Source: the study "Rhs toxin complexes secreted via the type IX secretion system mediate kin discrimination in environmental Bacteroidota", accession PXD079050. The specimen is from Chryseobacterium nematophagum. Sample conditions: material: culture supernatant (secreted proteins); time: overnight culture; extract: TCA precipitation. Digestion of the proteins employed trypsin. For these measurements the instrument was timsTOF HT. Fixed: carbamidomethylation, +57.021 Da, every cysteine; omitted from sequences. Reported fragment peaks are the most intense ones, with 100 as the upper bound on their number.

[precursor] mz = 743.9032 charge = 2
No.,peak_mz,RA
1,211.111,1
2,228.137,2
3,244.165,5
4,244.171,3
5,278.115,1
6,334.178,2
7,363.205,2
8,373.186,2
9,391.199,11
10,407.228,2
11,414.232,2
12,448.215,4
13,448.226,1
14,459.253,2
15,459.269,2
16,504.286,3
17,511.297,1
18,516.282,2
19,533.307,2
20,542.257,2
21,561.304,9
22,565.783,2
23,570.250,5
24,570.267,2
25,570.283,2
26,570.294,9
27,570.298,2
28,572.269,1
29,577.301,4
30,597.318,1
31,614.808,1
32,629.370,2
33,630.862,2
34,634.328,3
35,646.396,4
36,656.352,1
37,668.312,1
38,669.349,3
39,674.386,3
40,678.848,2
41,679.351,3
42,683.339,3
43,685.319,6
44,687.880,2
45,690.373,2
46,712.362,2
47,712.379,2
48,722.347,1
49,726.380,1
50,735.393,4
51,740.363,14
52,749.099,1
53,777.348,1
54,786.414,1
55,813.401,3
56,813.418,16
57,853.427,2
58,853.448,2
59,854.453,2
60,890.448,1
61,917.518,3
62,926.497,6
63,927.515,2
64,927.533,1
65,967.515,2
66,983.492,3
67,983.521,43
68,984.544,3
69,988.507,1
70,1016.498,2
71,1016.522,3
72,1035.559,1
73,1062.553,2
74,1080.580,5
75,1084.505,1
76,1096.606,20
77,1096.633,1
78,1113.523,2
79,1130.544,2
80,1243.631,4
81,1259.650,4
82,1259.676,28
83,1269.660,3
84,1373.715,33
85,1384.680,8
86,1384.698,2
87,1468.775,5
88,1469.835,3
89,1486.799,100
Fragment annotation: 244.165 -> y2 +PK | 407.228 -> y3 +Y | 570.294 -> y4 +Y | 685.319 -> y5 +D | 813.418 -> y6 +K | 926.497 -> y7 +I | 983.521 -> y8 +G | 1096.606 -> y9 +L | 1259.676 -> y10 +Y | 1373.715 -> y11 +N | 228.137 -> b2 +IN | 391.199 -> b3 +Y | 504.286 -> b4 +L | 561.304 -> b5 +G | 674.386 -> b6 +I | 917.518 -> b8 +KD | 459.253 -> b8(2+) | 1080.580 -> b9 +Y | 1243.631 -> b10 +Y | 678.848 -> y11-NH3(2+) | 211.111 -> b2-NH3 | 373.186 -> b3-H2O | 1062.553 -> b9-H2O | 363.205 -> a3 | 533.307 -> a5 | 646.396 -> a6 | 735.393 -> prec-NH3(2+) | 1486.799 -> prec | 278.115 -> int NY | 334.178 -> int YLG | 679.351 -> y11-NH3(2+) iso1
Best hit: INYLGIKDYYPK, 0.99
PTMs: none; Error: +3.4 ppm; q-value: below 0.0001